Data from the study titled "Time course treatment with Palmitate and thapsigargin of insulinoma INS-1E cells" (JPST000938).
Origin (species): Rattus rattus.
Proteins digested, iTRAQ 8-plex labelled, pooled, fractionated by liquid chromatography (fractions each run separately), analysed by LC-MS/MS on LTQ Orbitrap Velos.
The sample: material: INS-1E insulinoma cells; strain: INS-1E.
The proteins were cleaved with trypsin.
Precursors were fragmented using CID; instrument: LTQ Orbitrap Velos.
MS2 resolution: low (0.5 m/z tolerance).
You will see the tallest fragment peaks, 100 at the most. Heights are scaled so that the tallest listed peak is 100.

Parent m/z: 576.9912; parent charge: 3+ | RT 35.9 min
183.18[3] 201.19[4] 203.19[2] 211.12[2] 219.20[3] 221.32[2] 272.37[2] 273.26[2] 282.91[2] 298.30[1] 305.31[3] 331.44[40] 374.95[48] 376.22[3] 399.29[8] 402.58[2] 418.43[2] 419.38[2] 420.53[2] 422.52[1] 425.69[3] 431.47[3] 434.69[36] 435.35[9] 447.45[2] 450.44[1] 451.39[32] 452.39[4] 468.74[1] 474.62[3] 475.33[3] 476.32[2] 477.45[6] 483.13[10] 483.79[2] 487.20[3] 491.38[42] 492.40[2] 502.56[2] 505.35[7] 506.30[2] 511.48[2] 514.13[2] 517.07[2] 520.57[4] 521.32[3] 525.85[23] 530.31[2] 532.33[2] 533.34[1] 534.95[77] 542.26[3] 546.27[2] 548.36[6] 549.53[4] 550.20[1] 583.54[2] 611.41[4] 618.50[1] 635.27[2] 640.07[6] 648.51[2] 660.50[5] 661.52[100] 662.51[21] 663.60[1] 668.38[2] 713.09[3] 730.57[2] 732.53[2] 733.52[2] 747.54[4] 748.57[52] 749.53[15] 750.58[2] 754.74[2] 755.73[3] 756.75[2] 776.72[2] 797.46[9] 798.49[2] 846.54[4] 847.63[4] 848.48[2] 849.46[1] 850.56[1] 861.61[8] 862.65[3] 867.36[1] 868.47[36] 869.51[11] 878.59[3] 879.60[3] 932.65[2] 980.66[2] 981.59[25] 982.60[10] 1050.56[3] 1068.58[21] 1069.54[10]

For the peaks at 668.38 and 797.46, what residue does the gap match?
The spacing of 129.08 matches glutamate (E), whose residue mass is 129.04.

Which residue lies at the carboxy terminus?
Lysine, i.e. K.

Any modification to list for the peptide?
Yes. To be listed: an iTRAQ 8-plex tag on the N-terminus, oxidation on M3 and an iTRAQ 8-plex tag on K10.

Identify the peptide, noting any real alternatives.
[iTRAQ8plex]-ESM[Oxidation]EAISPLK[iTRAQ8plex]
Chance of being right: 99%

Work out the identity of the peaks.
y1 = 451.39, y3 = 661.52, y3++ = 331.44, y4 = 748.57, y4++ = 374.95, y5 = 861.61, y5++ = 431.47, y9++ = 648.51, b3 = 668.38, b4 = 797.46, b4++ = 399.29, b5 = 868.47, b5++ = 434.69, b6 = 981.59, b6++ = 491.38, b7 = 1068.58, b7++ = 534.95, y4-H2O = 730.57, b7-H2O = 1050.56, b7-H2O++ = 525.85, y1 M+1 = 452.39, y3 M+1 = 662.51, y4 M+1 = 749.53, b4 M+1 = 798.49, y5 M+1 = 862.65, b5 M+1 = 869.51, b6 M+1 = 982.60, b7 M+1 = 1069.54

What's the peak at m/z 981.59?
Ion b6 is the peak at m/z 981.59: the first 6 residues (ESMEAI), charge 1+.

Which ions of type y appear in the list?
y1, y3, y4, y5 and y9.

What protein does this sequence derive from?
Actin-like protein 6A (Actl6a, Q4KM87, Rattus norvegicus), residues 80 to 89; number of other genes with the same peptide: 1.